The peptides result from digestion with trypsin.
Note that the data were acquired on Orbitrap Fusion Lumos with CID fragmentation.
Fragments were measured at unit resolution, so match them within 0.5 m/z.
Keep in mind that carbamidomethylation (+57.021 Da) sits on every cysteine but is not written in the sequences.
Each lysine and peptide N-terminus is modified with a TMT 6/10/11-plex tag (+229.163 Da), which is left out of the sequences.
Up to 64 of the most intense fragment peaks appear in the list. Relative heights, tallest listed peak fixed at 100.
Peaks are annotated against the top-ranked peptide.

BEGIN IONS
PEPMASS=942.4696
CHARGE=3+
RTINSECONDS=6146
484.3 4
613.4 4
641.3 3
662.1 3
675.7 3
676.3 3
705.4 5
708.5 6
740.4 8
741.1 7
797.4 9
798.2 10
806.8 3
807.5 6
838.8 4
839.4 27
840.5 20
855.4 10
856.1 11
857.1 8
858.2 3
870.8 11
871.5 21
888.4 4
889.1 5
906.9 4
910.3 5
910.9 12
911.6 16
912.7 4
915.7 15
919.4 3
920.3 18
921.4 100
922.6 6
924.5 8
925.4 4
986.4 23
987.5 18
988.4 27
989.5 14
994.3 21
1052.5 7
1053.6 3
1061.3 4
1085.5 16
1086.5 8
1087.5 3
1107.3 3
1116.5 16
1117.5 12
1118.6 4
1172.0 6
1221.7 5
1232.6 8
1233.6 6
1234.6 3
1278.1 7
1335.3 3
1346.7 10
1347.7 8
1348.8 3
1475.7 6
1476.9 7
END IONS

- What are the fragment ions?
  y4 484.3, y5 +E 613.4, y7 +PE 839.4, y8 +F 986.4, y9 +V 1085.5, y10 +F 1232.6, y11 +N 1346.7, y12 +E 1475.7, y13++ +H 806.8, y15++ +QP 919.4, b4 705.4, b7 +PAD 988.4, b8 +Q 1116.5, b10++ +PH 675.7, b11++ +E 740.4, b12++ +N 797.4, b13++ +F 870.8, b14++ +V 920.3, b15++ +F 994.3, b14-H2O++ 911.6, y14++ or b6-H2O 855.4, y8 M+1 987.5, b7 M+1 989.5, y9 M+1 1086.5, b8 M+1 1117.5, y10 M+1 1233.6, y11 M+1 1347.7

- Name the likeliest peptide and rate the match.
  #1 AWM(ox)APADQPHENFVFPEEVLPR (confidence 0.95)